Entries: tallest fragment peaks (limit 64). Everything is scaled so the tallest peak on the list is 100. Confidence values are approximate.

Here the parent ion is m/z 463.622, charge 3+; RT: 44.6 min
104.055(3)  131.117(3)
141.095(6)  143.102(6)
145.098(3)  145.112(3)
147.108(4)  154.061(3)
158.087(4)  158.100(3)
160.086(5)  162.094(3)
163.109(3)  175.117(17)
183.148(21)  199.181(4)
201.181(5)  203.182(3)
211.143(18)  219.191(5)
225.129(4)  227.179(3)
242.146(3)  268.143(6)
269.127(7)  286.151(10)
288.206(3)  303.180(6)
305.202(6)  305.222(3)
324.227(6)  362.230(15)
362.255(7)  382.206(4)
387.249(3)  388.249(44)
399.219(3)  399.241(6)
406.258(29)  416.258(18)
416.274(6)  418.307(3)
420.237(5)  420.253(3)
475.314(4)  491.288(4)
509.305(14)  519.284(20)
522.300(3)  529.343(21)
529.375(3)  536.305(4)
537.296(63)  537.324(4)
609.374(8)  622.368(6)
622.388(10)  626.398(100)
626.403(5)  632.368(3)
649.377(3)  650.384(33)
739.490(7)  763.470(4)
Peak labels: 104.055 [Imm-M]; 175.117 [y1]; 183.148 [internal LP-CO]; 211.143 [internal LP]; 286.151 [y2-NH3]; 303.180 [y2]; 324.227 [internal LLP]; 399.241 [y3-NH3]; 406.258 [b1]; 416.258 [y3]; 509.305 [a2]; 519.284 [b2-H2O]; 529.343 [y4]; 537.296 [b2]; 609.374 [y5-NH3]; 622.388 [a3]; 626.398 [y5]; 632.368 [b3-H2O]; 650.384 [b3]; 739.490 [y6]; 763.470 [b4]
Matches: {"(itraq8)-TMLLPLLQR": "99%"}
Calculated monoisotopic mass: 1387.8528 Da
Matched intensity: 65%
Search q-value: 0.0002
Taxon: Mus musculus

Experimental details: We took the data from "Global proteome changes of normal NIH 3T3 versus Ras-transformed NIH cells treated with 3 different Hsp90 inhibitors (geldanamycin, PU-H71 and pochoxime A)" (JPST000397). Species: Mus musculus. Recorded for this sample: material: cultured fibroblast cells; time: 24 h treatment; medium: DMEM with 10% fetal bovine serum; mixed in run: normal NIH-3T3 and Ras-transformed NIH-3T3 cells treated with vehicle (DMSO), geldanamycin, PU-H71 or pochoxime A. Digested with trypsin. Recorded on TripleTOF 5600.